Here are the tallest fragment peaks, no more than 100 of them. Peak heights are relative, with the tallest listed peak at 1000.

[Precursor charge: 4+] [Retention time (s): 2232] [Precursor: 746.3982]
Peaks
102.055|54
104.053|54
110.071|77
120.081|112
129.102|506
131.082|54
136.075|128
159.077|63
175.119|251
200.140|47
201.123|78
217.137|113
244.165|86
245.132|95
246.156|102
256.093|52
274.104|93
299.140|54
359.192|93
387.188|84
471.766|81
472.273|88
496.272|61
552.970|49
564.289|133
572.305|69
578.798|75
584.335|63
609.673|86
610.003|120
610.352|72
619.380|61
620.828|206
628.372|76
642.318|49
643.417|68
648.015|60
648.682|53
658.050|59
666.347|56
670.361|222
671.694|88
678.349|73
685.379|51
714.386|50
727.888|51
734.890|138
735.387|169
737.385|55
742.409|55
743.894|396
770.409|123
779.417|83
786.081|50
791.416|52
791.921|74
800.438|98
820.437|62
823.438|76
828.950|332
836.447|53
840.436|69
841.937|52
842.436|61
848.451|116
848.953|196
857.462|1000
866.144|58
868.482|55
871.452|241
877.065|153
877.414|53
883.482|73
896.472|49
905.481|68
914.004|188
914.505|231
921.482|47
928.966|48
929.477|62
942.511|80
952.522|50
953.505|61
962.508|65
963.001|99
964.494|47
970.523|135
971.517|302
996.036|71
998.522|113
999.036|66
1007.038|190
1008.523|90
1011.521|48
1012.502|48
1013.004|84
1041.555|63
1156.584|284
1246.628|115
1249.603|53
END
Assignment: GTDIKLGEGVADLGGLFVLGTERHESRR 99%
Modifications: none; Elemental formula: C128H212N40O42; Precursor mass error: -1.5 ppm; Intensity explained: 63%; Cleavages seen: 17 of 27; Organism: Akkermansia muciniphila; Order taken from the database: G1-T2, G7-G9, G20-R27
Identified fragments: 102.055 Imm-E, 110.071 Imm-H, 120.081 Imm-F, 131.082 a2, 159.077 b2, 175.119 y1, 256.093 b3-18, 274.104 b3, 359.192 a4, 387.188 b4, 496.272 y12^3+, 552.970 y14^3+, 564.289 y9^2+, 578.798 b12^2+, 609.673 y16^3+, 610.003 y16^3+ iso1, 610.352 b6-18, 620.828 y10^2+, 628.372 b6, 648.015 y17^3+, 666.347 y5-18, 670.361 y11^2+, 671.694 y18^3+, 734.890 y12-18^2+, 735.387 y12-17^2+, 743.894 y12^2+, 791.921 y13-17^2+, 800.438 y13^2+, 820.437 y14-17^2+, 823.438 y23^3+, 828.950 y14^2+, 848.451 y15-18^2+, 848.953 y15-17^2+, 857.462 y15^2+, 866.144 y24^3+, 871.452 b9, 905.481 y16-17^2+, 914.004 y16^2+, 914.505 y16^2+ iso1, 952.522 b10-18, 953.505 b10-17, 962.508 y17-18^2+, 963.001 y17-17^2+, 970.523 b10, 971.517 y17^2+, 999.036 b21-17^2+, 1007.038 y18^2+, 1041.555 b11, 1156.584 b12

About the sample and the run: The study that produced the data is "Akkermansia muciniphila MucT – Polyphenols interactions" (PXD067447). Species sampled: Akkermansia muciniphila ATCC BAA-835. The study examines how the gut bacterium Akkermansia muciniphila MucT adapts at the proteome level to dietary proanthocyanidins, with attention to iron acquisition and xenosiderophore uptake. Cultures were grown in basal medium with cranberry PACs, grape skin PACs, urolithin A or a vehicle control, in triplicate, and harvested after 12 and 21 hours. Sample details: strain: MucT (ATCC BAA-835); material: cells; medium: basal medium; treatment: vehicle control; time: 12 h. The protein sample was treated with trypsin for digestion. Fragmentation by HCD; spectra measured on Orbitrap Exploris 480.